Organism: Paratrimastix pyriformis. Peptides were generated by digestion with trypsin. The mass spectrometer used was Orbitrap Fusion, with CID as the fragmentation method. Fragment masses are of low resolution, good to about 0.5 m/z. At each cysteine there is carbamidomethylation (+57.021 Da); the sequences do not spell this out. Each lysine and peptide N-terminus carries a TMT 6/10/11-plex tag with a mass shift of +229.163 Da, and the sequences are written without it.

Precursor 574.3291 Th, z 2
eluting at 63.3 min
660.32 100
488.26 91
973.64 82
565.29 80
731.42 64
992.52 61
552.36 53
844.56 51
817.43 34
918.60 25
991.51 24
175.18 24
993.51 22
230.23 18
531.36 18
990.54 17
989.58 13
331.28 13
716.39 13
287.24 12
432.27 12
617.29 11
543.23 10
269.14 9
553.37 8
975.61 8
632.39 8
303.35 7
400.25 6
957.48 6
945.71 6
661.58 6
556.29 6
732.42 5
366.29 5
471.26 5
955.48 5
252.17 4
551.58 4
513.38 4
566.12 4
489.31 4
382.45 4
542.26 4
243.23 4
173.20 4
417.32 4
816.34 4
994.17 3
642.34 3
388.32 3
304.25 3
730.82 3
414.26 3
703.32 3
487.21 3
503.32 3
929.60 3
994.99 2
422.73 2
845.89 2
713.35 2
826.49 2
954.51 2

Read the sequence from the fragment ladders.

With m/z 574.3291 and charge 2+, the precursor has a neutral mass of 1146.644 Da.

y series, read from the C-terminus, starting from water plus a proton (19.018):
y1 175.18: +156.16 = R
y3 417.32: +242.14 = a gap consistent with E + L/I, or N + Q
y4 488.26: +70.94 = A
y5 617.29: +129.03 = E
y6 716.39: +99.10 = V
y7 817.43: +101.04 = T
Interval from the last y ion to the full peptide (MH+): 330.22 = T with the terminal +229.16

b series (read from the N-terminus; start 1.007, a proton):
b1 331.28: +330.27 = T with the terminal +229.16
b2 432.27: +100.99 = T
b3 531.36: +99.09 = V
b4 660.32: +128.96 = E
b5 731.42: +71.10 = A
b6 844.56: +113.14 = L/I
b7 973.64: +129.08 = E
What remains between the final b ion and the whole peptide (MH+, less water)? 156.00 = R

The peptide matched here is TTVEALER; its mass is calculated as 1146.645 Da. The masses do not tell L from I, so that choice is not read from the ladders.

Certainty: 0.99
Assigned peaks:
y1: 175.18
a1: 303.35
b1: 331.28
b2-H2O: 414.26
y3: 417.32
b2: 432.27
y4-NH3: 471.26
y4: 488.26
y4 13C: 489.31
a3: 503.32
b3-H2O: 513.38
b3: 531.36
precursor-H2O++: 565.29
y5: 617.29
a4: 632.39
b4-H2O: 642.34
b4: 660.32
b5-H2O: 713.35
y6: 716.39
b5: 731.42
b5 13C: 732.42
y7: 817.43
b6-H2O: 826.49
b6: 844.56
b7-H2O: 955.48
b7: 973.64